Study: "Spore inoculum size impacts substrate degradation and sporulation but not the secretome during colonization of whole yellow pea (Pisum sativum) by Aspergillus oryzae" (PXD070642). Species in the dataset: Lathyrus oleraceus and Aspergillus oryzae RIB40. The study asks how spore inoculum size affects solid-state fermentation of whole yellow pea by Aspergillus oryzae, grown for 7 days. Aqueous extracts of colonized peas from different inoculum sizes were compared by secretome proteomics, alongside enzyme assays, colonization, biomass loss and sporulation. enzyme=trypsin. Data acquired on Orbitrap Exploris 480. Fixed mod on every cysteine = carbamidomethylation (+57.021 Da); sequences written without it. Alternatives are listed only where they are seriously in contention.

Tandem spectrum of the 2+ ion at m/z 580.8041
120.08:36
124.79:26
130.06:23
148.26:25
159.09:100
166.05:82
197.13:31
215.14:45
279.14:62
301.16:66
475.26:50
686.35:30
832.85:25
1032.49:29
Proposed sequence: ITGEVWPVLM[Oxidation]
How sure: very likely
Runners-up: none
Modified residues: oxidation on M10 | Molecular formula: C54H85N11O15S | Calculated mass: 1159.5947 Da | Bond coverage: 4 of 9 | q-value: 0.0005 | Taxon: Aspergillus oryzae | Cleavage: one end was not made by the enzyme | Residues whose order the peaks leave open: I1-T2, G3-W6, P7-V8
Peaks accounted for:
159.09,imm W
166.05,y1
197.13,b2-H2O
215.14,b2
279.14,y2
475.26,y4
686.35,b6